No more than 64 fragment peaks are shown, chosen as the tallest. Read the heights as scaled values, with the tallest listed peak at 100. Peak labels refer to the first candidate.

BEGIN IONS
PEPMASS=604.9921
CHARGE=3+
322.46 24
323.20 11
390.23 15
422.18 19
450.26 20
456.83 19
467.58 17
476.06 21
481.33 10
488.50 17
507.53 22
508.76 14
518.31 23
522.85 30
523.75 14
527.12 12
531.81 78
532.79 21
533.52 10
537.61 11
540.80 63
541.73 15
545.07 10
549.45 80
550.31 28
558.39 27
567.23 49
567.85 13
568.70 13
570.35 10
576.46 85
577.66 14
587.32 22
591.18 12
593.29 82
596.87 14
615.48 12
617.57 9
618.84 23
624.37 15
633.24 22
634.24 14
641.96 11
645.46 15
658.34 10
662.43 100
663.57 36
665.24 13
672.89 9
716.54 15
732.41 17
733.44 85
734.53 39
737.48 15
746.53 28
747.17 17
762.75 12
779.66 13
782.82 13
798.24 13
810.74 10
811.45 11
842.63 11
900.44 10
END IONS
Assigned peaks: {"y4": 549.45, "y5": 662.43, "y6": 733.44, "y8(2+)": 467.58, "y15(2+)": 842.63, "b10(2+)": 540.80, "b11(2+)": 576.46, "b12(2+)": 633.24, "b14(2+)": 746.53, "y4 M+1": 550.31, "y5 M+1": 663.57, "y6 M+1": 734.53}
Sequences that fit:
- EAQVHDVTSLAINLFR (secure)
Elemental formula: C80H129N23O25
Calculated monoisotopic mass: 1811.9530 Da
Measured neutral mass: 1811.954 Da
Order not fixed by the main ion series: A2-T8, S9-L10, N13-L14, F15-R16

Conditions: Species listed for the study: Bathymodiolus thermophilus and Bathymodiolus azoricus. Cleavage enzyme: trypsin. Fragments were measured at unit resolution, so match them within 0.5 m/z.